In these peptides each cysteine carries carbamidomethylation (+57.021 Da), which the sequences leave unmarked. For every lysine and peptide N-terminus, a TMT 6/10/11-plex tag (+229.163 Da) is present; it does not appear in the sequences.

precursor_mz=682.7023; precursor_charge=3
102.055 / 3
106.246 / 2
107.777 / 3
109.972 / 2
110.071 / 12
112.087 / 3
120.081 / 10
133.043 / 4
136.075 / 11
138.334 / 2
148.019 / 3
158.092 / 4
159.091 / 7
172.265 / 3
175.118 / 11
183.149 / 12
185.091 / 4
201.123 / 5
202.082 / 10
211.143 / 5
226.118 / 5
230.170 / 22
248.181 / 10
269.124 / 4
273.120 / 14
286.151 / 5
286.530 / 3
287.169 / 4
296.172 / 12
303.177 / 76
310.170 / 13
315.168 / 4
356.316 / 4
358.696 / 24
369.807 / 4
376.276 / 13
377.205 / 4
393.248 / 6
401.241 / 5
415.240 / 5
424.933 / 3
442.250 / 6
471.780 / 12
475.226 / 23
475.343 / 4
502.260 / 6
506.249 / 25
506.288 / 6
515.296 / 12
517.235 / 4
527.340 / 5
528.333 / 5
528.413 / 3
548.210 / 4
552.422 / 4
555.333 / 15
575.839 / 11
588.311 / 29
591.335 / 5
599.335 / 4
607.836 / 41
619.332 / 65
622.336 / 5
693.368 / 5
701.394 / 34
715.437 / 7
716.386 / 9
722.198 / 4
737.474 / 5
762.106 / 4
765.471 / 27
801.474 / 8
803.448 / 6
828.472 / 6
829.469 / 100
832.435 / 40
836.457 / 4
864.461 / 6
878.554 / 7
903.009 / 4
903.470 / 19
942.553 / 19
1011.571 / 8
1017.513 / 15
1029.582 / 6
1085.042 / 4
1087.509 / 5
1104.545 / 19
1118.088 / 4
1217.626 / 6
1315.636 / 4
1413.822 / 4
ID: M[+15.9949]ELPIISNAMLIGDQR (confidence 0.99)
PTMs: oxidation on M1 | Molecular formula: C85[13C]4H153N22[15N]O27S2 | Intensity explained: 64% | Bond coverage: 14 of 15 | Protein's organism: Felis catus
Annotated peaks:
y1	175.118
y2	303.177
y4	475.226
y5	588.311
y6	701.394
y7	832.435
y8	903.470
y9	1017.513
y10	1104.545
y11	1217.626
b1	377.205
b2	506.249
b3	619.332
b4	716.386
b5	829.469
b6	942.553
b7	1029.582
y1-NH3	158.092
y2-NH3	286.151
b2-CH4SO	442.250
b3-CH4SO	555.333
b5-CH4SO	765.471
b6-CH4SO	878.554
b7-H2O	1011.571
a3	591.335
a5	801.474
int(LP-CO)	183.149
int(IS)	201.123
int(SN)	202.082
int(LP)	211.143
int(SNA)	273.120
int(ISN)	315.168
int(MLIG)	415.240
Imm-E	102.055
Imm-R-NH3	112.087
cleaved tag	230.170

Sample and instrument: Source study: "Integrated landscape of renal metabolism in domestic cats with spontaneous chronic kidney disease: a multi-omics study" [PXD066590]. organism=Felis catus. Sample conditions: material: kidney medulla. The peptides come from proteins digested with trypsin. The spectra were recorded on Orbitrap Fusion Lumos.